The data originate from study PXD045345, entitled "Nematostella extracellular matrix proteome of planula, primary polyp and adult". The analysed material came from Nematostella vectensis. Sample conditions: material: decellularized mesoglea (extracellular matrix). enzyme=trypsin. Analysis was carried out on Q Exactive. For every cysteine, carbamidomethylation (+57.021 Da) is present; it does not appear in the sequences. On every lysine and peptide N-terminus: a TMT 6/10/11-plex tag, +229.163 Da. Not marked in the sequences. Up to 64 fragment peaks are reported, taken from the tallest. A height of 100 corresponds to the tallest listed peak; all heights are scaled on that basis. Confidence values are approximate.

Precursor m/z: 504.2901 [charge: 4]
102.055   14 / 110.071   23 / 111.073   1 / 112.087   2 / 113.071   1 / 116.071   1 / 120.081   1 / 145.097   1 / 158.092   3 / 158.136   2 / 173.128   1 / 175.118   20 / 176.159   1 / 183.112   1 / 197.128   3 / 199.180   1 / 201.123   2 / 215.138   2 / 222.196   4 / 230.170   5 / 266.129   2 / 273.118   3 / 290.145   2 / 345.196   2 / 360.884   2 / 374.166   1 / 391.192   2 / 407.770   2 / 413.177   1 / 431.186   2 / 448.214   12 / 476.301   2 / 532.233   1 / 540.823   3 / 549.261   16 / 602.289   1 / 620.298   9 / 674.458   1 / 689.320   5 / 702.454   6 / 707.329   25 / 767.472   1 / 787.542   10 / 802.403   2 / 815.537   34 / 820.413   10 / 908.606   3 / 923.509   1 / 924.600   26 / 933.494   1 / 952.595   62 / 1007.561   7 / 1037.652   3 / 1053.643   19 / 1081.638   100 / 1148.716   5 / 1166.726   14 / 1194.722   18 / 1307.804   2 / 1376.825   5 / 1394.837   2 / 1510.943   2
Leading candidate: DKLHEILSATGTDR (0.99)
Calculated mass: 2013.1260 Da
Precursor mass error: +2.6 ppm
Explained intensity: 92%
Neutral mass: 2013.131 Da
Order not fixed by the main ion series: none
Fragment matches: 1081.64: b5, 952.60: b4, 815.54: b3, 924.60: a4, 707.33: y7, 110.07: imm. H, 175.12: y1, 1053.64: a5, 1194.72: b6, 549.26: y5, 1166.73: a6, 102.06: imm. E, 448.21: y4, 787.54: a3, 820.41: y8, 620.30: y6, 1007.56: p^2, 702.45: b2, 230.17: whole tag, 689.32: y7-H2O, 1376.83: b8-H2O, 273.12: y2-NH3, 158.09: y1-NH3, 391.19: y3, 1307.80: b7, 345.20: b1, 112.09: imm. R-NH3, 431.19: y4-NH3, 802.40: y8-H2O, 290.15: y2, 1394.84: b8, 266.13: y5-H2O^2, 201.12: internal LS, 532.23: y5-NH3, 374.17: y3-NH3, 111.07: imm. H M+1, 183.11: internal LS-H2O, 602.29: y6-H2O, 674.46: a2, 173.13: internal LS-CO, 933.49: y9